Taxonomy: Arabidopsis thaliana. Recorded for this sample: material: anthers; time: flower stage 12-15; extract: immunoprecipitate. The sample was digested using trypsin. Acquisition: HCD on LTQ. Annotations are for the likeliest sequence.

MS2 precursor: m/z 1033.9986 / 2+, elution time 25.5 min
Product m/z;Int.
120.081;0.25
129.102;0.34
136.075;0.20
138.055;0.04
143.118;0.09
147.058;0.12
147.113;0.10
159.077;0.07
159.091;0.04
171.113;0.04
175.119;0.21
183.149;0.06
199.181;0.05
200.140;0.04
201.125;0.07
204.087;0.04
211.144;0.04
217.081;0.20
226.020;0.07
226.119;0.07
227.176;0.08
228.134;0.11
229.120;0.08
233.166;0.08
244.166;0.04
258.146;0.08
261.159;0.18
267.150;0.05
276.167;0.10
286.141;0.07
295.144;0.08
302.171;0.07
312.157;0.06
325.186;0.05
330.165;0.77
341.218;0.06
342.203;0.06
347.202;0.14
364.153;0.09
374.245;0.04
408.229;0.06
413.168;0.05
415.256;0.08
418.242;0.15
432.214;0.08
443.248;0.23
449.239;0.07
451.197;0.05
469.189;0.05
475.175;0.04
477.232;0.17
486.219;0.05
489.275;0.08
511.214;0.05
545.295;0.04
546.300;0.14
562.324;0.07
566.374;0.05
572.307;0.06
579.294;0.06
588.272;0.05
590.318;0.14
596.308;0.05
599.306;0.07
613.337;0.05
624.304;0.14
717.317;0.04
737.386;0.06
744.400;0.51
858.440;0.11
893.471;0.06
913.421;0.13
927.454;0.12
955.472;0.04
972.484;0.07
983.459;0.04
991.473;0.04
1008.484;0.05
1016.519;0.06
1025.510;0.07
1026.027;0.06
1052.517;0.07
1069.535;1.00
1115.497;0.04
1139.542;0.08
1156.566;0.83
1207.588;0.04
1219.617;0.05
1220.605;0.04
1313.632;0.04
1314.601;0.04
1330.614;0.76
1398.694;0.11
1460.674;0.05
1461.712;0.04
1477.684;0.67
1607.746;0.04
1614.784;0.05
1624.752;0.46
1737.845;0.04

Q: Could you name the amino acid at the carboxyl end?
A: Arginine, R.

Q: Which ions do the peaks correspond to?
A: 120.081 (imm. F), 159.077 (internal-TG), 175.119 (y1), 199.181 (internal-II-28), 201.125 (internal-DI-28), 217.081 (b2), 227.176 (internal-II), 229.120 (internal-DI), 233.166 (internal-IF-28), 261.159 (internal-IF), 267.150 (internal-FF-28), 276.167 (y2), 295.144 (internal-FF), 302.171 (a3), 312.157 (b3-18), 330.165 (b3), 342.203 (internal-DII), 347.202 (y3), 374.245 (internal-IIF), 408.229 (internal-IFF), 415.256 (a4), 418.242 (y4), 443.248 (b4), 469.189 (internal-FFC(+71.04)), 489.275 (y5), 546.300 (y6), 562.324 (a5), 572.307 (b5-18), 590.318 (b5), 737.386 (b6), 744.400 (y8), 858.440 (y9), 972.484 (y10), 1052.517 (y11-17), 1069.535 (y11), 1139.542 (y12-17), 1156.566 (y12), 1330.614 (y13), 1477.684 (y14), 1624.752 (y15), 1737.845 (y16)

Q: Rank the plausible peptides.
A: TDIIFFC(+71.04)SPNNPTGAAATR
Reliability: highly likely, 90%

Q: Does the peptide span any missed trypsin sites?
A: It has none.